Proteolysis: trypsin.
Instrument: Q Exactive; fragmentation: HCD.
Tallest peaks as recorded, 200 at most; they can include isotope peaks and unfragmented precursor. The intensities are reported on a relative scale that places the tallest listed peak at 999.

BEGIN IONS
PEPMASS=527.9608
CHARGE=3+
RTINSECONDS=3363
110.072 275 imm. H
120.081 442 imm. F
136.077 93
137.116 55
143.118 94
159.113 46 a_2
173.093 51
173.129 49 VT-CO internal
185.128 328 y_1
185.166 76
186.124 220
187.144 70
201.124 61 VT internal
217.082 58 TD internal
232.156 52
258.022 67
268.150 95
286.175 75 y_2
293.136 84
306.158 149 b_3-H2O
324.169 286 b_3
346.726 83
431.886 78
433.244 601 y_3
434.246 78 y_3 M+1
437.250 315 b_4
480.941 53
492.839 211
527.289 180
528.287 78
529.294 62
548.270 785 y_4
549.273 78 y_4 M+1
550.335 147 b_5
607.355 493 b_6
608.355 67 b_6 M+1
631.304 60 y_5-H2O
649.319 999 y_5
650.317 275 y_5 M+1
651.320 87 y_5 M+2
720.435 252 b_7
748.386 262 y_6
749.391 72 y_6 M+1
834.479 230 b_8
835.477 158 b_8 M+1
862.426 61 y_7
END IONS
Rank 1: VSHLLGINVTDFTR(+10.01)
ID confidence: 99%
Error: +3.5 ppm
Backbone bonds with an ion: 11 of 13
Source protein: Myosin-9 (MYH9, P35579)
Protein positions: 374-387
Residues whose order the peaks leave open: V1-H3